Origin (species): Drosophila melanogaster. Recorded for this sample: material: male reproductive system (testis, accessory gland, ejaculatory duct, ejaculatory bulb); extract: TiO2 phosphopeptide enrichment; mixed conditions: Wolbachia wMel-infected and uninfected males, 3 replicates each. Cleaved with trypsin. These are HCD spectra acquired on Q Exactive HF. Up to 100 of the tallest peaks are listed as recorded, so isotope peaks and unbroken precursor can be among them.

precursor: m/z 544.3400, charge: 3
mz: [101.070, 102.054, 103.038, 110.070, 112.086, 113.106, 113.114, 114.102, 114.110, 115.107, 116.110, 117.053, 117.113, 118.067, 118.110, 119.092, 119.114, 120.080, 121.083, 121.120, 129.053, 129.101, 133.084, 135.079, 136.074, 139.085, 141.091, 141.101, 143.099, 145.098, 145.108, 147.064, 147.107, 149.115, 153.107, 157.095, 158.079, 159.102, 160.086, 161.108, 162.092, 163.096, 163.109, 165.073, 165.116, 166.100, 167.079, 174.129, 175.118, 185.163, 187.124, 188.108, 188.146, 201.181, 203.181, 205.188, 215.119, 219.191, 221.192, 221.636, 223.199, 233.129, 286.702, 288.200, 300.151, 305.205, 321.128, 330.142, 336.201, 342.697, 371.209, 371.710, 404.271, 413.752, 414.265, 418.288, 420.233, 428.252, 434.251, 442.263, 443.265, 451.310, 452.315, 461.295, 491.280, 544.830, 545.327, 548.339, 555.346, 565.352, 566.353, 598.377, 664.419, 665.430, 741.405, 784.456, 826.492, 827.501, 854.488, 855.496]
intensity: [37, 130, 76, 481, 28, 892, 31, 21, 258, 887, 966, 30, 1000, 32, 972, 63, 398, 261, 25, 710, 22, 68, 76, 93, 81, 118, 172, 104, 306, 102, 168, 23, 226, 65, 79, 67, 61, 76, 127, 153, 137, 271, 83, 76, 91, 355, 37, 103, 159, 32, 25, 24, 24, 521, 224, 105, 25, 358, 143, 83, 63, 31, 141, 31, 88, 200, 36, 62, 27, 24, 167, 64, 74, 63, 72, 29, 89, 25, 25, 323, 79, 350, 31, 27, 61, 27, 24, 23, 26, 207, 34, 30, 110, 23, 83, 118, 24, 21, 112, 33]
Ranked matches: {"[iTRAQ8plex]-HLEGLIVNK[iTRAQ8plex]": 0.99}
Modifications: an iTRAQ 8-plex tag on the N-terminus and an iTRAQ 8-plex tag on K9
Molecular formula: C60[13C]14H127N19[15N]2O19
Calculated monoisotopic mass: 1630.0027 Da
Error: -2.8 ppm
Cleavages seen: 8 of 8
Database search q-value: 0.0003
Protein match: transketolase (Tkt, Q9VHN7)
Observed mass: 1629.998 Da
Order not fixed by the main ion series: none
Labelled peaks:
  102.054 imm E
  110.070 imm H
  113.106 reporter
  113.114 reporter
  114.102 reporter
  114.110 reporter
  115.107 reporter
  116.110 reporter
  117.113 reporter
  118.110 reporter
  119.114 reporter
  121.120 reporter
  221.636 b1++
  300.151 int(LEG)
  305.205 intact tag
  342.697 b3++
  371.209 b4++
  371.710 b4++ isotope
  442.263 b1
  443.265 b1 isotope
  451.310 y1
  452.315 y1 isotope
  555.346 b2
  565.352 y2
  566.353 y2 isotope
  664.419 y3
  741.405 b4
  826.492 a5
  827.501 a5 isotope
  854.488 b5
  855.496 b5 isotope